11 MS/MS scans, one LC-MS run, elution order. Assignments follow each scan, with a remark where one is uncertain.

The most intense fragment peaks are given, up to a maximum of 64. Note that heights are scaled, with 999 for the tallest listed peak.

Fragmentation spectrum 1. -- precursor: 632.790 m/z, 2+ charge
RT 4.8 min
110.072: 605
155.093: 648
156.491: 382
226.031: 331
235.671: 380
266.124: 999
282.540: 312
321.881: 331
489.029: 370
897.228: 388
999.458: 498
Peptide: HQPSHEEC(+57.02)IK [60%]; something else [40%]
Precursor neutral mass: 1263.565 Da
Fragment annotation: {"110.072": "Imm-H", "266.124": "b2", "999.458": "y8"}

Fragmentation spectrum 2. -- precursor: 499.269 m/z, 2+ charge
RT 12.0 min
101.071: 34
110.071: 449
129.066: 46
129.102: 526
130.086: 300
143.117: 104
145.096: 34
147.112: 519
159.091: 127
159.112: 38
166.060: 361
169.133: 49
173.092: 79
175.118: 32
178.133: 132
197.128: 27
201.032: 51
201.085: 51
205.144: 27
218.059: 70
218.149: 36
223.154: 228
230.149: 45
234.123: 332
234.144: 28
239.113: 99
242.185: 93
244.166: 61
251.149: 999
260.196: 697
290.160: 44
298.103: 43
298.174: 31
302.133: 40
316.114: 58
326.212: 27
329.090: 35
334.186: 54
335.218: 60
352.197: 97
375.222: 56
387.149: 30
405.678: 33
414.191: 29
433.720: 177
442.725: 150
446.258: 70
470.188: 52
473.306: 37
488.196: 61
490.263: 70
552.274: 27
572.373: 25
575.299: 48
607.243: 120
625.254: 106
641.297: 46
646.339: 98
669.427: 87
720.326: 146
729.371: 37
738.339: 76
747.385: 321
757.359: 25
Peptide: LHTAEADLK [99%]
Precursor neutral mass: 996.523 Da
Stretches of unproven order: none
Fragment annotation: {"110.071": "Imm-H", "129.102": "y1-H2O", "130.086": "y1-NH3", "145.096": "int. TA-CO", "147.112": "y1", "173.092": "int. TA", "201.085": "int. AE", "223.154": "a2", "239.113": "int. HT", "242.185": "y2-H2O", "251.149": "b2", "260.196": "y2", "298.103": "int. EAD-H2O", "302.133": "int. TAE", "316.114": "int. EAD", "334.186": "b3-H2O", "352.197": "b3", "375.222": "y3", "387.149": "int. AEAD", "433.720": "y8-H2O^2", "442.725": "y8^2", "446.258": "y4", "490.263": "p-H2O^2", "552.274": "b5", "575.299": "y5", "646.339": "y6", "720.326": "b7-H2O", "729.371": "y7-H2O", "738.339": "b7", "747.385": "y7"}

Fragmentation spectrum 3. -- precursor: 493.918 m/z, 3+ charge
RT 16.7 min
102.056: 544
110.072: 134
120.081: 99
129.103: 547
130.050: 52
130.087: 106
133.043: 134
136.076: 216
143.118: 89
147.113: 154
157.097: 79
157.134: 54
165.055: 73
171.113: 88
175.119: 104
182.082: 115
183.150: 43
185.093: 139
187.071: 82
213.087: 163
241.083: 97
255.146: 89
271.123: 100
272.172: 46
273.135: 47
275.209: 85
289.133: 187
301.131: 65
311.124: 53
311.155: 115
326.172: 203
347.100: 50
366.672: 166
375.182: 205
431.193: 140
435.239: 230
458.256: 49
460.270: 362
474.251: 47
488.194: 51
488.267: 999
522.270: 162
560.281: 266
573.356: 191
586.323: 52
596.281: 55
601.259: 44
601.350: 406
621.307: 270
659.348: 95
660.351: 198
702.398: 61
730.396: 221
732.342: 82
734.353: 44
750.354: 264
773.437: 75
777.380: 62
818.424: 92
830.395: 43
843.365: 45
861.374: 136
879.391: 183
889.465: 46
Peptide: RMSLIEEGEC(+57.02)KK [90%]
Precursor neutral mass: 1478.732 Da
Stretches of unproven order: R1-S3, G8-E9
Fragment annotation: {"102.056": "Imm-E", "129.103": "y1-H2O", "130.087": "y1-NH3", "133.043": "Imm-C(cam)", "147.113": "y1", "187.071": "int. EG", "271.123": "b2-NH3", "275.209": "y2", "289.133": "int. C(+57.02)K", "311.155": "y5^2", "347.100": "int. GEC(+57.02)", "366.672": "y6-H2O^2", "375.182": "b3", "431.193": "y7-H2O^2", "435.239": "y3", "460.270": "a4", "488.267": "b4", "573.356": "a5", "601.350": "b5", "621.307": "y5", "702.398": "a6", "730.396": "b6", "732.342": "y6-H2O", "750.354": "y6", "861.374": "y7-H2O", "879.391": "y7"}

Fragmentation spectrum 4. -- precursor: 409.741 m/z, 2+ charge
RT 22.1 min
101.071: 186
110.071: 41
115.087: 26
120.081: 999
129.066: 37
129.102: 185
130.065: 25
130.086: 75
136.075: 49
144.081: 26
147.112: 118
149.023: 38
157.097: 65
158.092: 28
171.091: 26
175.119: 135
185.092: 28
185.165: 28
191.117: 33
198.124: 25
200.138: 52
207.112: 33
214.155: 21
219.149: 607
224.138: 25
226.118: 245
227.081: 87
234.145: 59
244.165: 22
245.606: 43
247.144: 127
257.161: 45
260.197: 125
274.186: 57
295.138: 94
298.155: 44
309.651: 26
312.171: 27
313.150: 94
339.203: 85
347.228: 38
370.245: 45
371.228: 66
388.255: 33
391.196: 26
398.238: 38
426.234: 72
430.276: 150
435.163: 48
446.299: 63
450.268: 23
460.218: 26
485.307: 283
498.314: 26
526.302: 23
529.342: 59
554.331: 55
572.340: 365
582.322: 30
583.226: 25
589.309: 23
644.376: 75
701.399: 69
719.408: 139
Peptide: VFSPQLK [99%]
Precursor neutral mass: 817.467 Da
Stretches of unproven order: none
Fragment annotation: {"101.071": "Imm-Q", "120.081": "Imm-F", "129.102": "y1-H2O", "130.086": "y1-NH3", "147.112": "y1", "157.097": "int. SP-CO", "185.092": "int. SP", "198.124": "int. PQ-CO", "219.149": "a2", "226.118": "int. PQ", "247.144": "b2", "260.197": "y2", "295.138": "int. SPQ-H2O", "313.150": "int. SPQ", "339.203": "int. PQL", "370.245": "y3-H2O", "371.228": "y3-NH3", "388.255": "y3", "426.234": "int. SPQL", "460.218": "int. FSPQ", "485.307": "y4", "554.331": "y5-H2O", "572.340": "y5", "701.399": "y6-H2O", "719.408": "y6"}

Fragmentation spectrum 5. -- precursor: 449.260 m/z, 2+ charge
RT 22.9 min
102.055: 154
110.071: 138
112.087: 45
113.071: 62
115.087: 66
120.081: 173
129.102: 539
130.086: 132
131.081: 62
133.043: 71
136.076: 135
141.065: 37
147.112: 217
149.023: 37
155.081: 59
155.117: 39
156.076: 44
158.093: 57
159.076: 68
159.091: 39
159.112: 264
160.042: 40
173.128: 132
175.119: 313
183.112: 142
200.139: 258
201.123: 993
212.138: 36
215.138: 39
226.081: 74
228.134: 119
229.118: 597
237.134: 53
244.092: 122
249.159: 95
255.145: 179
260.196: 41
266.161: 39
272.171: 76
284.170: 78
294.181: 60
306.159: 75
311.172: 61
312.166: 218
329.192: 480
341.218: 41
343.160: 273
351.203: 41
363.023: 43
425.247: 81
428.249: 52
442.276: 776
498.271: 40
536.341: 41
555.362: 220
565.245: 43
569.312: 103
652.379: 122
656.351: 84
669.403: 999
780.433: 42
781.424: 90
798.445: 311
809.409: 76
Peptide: VENILGPR [99%]
Precursor neutral mass: 896.505 Da
Stretches of unproven order: none
Fragment annotation: {"102.055": "Imm-E", "112.087": "Imm-R-NH3", "155.081": "int. GP", "158.093": "y1-NH3", "175.119": "y1", "200.139": "int. NI-CO", "201.123": "a2", "226.081": "int. EN-H2O", "228.134": "int. NI", "229.118": "b2", "244.092": "int. EN", "255.145": "y2-NH3", "272.171": "y2", "312.166": "y3-NH3", "329.192": "y3", "341.218": "int. NIL", "343.160": "b3", "425.247": "y4-NH3", "442.276": "y4", "555.362": "y5", "652.379": "y6-NH3", "669.403": "y6", "780.433": "y7-H2O", "781.424": "y7-NH3", "798.445": "y7"}

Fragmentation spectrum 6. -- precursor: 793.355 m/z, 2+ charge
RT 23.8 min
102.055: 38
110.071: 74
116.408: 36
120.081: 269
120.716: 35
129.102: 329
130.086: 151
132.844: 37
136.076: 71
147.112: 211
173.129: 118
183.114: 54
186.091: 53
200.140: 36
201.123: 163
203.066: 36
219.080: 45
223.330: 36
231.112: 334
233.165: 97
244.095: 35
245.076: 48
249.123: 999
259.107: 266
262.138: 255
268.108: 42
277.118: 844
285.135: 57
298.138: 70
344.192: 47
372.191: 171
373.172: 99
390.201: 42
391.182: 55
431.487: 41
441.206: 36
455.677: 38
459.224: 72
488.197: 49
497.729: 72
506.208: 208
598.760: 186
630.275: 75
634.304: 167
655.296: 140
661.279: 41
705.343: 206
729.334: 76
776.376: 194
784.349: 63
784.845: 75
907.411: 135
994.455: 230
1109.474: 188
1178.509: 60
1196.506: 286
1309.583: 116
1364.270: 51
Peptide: EFLSDSMAAKDEDK [99%]
Precursor neutral mass: 1584.695 Da
Stretches of unproven order: E1-F2
Fragment annotation: {"102.055": "a1", "120.081": "Imm-F", "129.102": "y1-H2O", "130.086": "y1-NH3", "147.112": "y1", "173.129": "int. LS-CO", "183.114": "int. LS-H2O", "200.140": "int. AK", "201.123": "int. LS", "203.066": "int. SD", "219.080": "int. SM", "245.076": "int. DE", "249.123": "a2", "259.107": "b2-H2O", "262.138": "y2", "277.118": "b2", "372.191": "b3-H2O", "373.172": "y3-H2O", "390.201": "b3", "391.182": "y3", "459.224": "b4-H2O", "488.197": "y4-H2O", "497.729": "y9^2", "506.208": "y4", "598.760": "y11^2", "634.304": "y5", "655.296": "y12^2", "661.279": "b6-H2O", "705.343": "y6", "776.376": "y7", "784.349": "p-H2O^2", "784.845": "p-NH3^2", "907.411": "y8", "994.455": "y9", "1109.474": "y10", "1178.509": "b11-NH3", "1196.506": "y11", "1309.583": "y12"}

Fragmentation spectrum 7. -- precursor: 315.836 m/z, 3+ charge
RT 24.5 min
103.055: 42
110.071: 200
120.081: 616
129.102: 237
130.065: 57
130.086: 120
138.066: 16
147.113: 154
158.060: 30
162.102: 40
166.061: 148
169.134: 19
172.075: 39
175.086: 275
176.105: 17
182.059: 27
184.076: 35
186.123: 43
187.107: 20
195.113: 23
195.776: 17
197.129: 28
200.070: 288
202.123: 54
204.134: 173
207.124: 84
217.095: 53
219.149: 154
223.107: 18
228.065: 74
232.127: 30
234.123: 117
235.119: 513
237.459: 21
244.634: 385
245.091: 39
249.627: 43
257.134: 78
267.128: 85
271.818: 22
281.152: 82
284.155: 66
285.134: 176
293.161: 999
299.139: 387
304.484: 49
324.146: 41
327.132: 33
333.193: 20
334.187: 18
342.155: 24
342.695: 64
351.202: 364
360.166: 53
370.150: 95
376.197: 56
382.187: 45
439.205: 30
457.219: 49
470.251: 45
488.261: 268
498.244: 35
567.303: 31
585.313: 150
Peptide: NFVPHFGK [99%]
Precursor neutral mass: 944.486 Da
Stretches of unproven order: N1-F2
Fragment annotation: {"110.071": "Imm-H", "120.081": "Imm-F", "129.102": "y1-H2O", "130.086": "y1-NH3", "147.113": "y1", "169.134": "int. VP-CO", "176.105": "y3^2", "186.123": "y2-H2O", "187.107": "y2-NH3", "195.776": "y5^3", "197.129": "int. VP", "204.134": "y2", "207.124": "int. PH-CO", "234.123": "a2", "235.119": "int. PH", "244.634": "y4^2", "245.091": "b2-NH3", "285.134": "int. HF", "293.161": "y5^2", "333.193": "a3", "334.187": "int. VPH", "342.155": "int. HFG", "342.695": "y6^2", "351.202": "y3", "382.187": "int. PHF", "439.205": "int. PHFG", "470.251": "y4-H2O", "488.261": "y4", "585.313": "y5"}

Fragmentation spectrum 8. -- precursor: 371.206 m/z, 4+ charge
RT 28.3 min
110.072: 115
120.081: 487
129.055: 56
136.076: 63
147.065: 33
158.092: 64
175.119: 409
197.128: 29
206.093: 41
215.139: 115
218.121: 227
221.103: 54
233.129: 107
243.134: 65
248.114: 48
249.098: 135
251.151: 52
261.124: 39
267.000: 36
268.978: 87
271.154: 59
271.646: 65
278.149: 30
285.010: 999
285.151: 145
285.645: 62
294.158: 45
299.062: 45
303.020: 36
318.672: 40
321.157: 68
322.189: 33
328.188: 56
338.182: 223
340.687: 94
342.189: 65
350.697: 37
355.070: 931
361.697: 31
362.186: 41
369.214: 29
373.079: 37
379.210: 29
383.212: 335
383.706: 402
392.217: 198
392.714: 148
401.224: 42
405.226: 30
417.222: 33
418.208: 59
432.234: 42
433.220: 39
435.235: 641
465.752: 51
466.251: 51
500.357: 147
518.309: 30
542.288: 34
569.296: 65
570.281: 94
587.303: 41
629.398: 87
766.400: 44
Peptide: QHLAHLTFVPYR [99%]
Precursor neutral mass: 1480.795 Da
Stretches of unproven order: Q1-L3, A4-H5, F8-V9
Fragment annotation: {"110.072": "Imm-H", "120.081": "Imm-F", "136.076": "Imm-Y", "158.092": "y1-NH3", "175.119": "y1", "197.128": "int. VP", "215.139": "int. LT", "218.121": "y3^2", "233.129": "int. PY-CO", "248.114": "b2-H2O", "249.098": "b2-NH3", "251.151": "int. HL", "261.124": "int. PY", "285.151": "b5-H2O^2", "285.645": "b5-NH3^2", "294.158": "b5^2", "321.157": "y2-NH3", "322.189": "int. HLA", "338.182": "y2", "342.189": "b6-NH3^2", "350.697": "b6^2", "362.186": "b3-NH3", "379.210": "b3", "392.217": "b7-H2O^2", "392.714": "b7-NH3^2", "401.224": "b7^2", "417.222": "y3-H2O", "418.208": "y3-NH3", "432.234": "b4-H2O", "433.220": "b4-NH3", "435.235": "y3", "465.752": "b8-H2O^2", "466.251": "b8-NH3^2", "569.296": "b5-H2O", "570.281": "b5-NH3", "587.303": "b5"}

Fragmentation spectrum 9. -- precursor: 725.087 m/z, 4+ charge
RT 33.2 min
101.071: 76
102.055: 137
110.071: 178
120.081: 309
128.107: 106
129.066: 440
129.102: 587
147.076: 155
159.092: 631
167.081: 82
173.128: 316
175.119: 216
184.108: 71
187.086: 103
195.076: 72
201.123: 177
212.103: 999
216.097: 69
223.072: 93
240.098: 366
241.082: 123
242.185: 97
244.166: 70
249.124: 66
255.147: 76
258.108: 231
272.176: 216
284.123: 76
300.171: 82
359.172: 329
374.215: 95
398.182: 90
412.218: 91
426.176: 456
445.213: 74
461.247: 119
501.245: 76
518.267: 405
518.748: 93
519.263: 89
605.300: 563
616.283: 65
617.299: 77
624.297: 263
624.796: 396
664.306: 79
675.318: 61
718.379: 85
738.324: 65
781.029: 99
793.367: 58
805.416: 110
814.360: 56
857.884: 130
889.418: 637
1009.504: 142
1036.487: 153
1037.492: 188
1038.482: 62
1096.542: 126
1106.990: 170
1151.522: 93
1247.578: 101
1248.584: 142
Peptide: EQWLKPGESQSFSC(+57.02)HSGFSLSGSAQR [99%]
Precursor neutral mass: 2896.319 Da
Stretches of unproven order: E1-Q2, W3-L4, P6-Q10, F12-C14, G17-F18, A24-Q25
Fragment annotation: {"101.071": "Imm-Q", "102.055": "a1", "110.071": "Imm-H", "120.081": "Imm-F", "159.092": "Imm-W", "175.119": "y1", "216.097": "int. SQ", "240.098": "b2-H2O", "241.082": "b2-NH3", "242.185": "int. LK", "258.108": "b2", "272.176": "int. WL-CO", "284.123": "int. PGE", "300.171": "int. WL", "374.215": "y3", "426.176": "b3-H2O", "461.247": "y4", "501.245": "y5-NH3", "518.267": "y5", "605.300": "y6", "617.299": "y12^2", "718.379": "y7", "738.324": "y21^3", "781.029": "y22^3", "805.416": "y8", "814.360": "y15^2", "857.884": "y16^2", "1009.504": "y10", "1038.482": "b9-NH3", "1096.542": "y11", "1106.990": "y21^2"}
Further peaks fit a co-eluting peptide: VTPNFPQYYYR, 2+, precursor 724.35. Ions: b2 201.123, b4 412.218, y4 664.306, y6 889.418, y7 1036.487, y9 1247.578

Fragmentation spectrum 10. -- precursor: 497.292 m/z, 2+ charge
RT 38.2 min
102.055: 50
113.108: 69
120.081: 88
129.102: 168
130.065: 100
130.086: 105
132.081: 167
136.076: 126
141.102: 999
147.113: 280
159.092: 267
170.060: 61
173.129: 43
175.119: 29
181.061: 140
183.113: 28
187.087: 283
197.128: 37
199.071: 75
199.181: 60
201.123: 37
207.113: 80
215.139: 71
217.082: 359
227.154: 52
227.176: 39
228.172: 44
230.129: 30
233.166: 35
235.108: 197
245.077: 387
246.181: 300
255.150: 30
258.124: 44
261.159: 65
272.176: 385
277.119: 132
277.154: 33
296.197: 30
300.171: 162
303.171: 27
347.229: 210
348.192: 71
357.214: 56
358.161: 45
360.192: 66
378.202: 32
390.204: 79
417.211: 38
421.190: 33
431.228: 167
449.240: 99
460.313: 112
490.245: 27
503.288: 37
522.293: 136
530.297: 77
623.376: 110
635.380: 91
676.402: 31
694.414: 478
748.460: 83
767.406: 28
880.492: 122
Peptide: LWAYLTVK [99%]
Precursor neutral mass: 992.569 Da
Stretches of unproven order: none
Fragment annotation: {"129.102": "y1-H2O", "130.086": "y1-NH3", "136.076": "Imm-Y", "147.113": "y1", "159.092": "Imm-W", "228.172": "y2-H2O", "246.181": "y2", "272.176": "a2", "300.171": "b2", "347.229": "y3", "348.192": "int. AYL", "360.192": "int. YLT-H2O", "378.202": "int. YLT", "421.190": "int. WAY", "449.240": "int. AYLT", "460.313": "y4", "623.376": "y5", "676.402": "y6-H2O", "694.414": "y6", "880.492": "y7"}

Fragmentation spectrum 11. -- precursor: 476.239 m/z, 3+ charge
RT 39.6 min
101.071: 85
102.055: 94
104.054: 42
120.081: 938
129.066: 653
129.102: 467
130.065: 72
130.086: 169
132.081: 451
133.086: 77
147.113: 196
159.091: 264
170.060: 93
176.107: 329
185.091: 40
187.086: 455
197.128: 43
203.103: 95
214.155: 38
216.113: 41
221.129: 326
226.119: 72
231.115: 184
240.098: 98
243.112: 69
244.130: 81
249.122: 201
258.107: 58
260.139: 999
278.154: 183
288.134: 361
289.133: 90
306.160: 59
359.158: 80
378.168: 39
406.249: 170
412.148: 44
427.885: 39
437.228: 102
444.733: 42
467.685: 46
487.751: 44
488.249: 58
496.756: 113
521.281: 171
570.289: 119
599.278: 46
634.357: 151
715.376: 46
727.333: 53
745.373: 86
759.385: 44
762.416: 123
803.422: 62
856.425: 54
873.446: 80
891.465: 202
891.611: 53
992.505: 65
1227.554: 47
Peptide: TWFTEQLDKMK [99%]
Precursor neutral mass: 1425.695 Da
Stretches of unproven order: T1-W2
Fragment annotation: {"101.071": "Imm-Q", "102.055": "Imm-E", "104.054": "Imm-M", "120.081": "Imm-F", "129.102": "y1-H2O", "130.086": "y1-NH3", "147.113": "y1", "159.091": "Imm-W", "221.129": "int. FT-CO", "231.115": "int. FT-H2O", "240.098": "int. EQ-H2O", "244.130": "int. DK", "249.122": "int. FT", "258.107": "int. EQ", "260.139": "a2", "278.154": "y2", "288.134": "b2", "359.158": "int. TEQ", "378.168": "int. FTE", "406.249": "y3", "437.228": "y7-H2O^2", "487.751": "y8-H2O^2", "488.249": "y8-NH3^2", "496.756": "y8^2", "521.281": "y4", "570.289": "y9^2", "634.357": "y5", "762.416": "y6", "873.446": "y7-H2O", "891.465": "y7", "992.505": "y8"}

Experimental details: The sample was sourced from Salmo salar. The proteins had been digested by trypsin. Instrument: Q Exactive; fragmentation: HCD.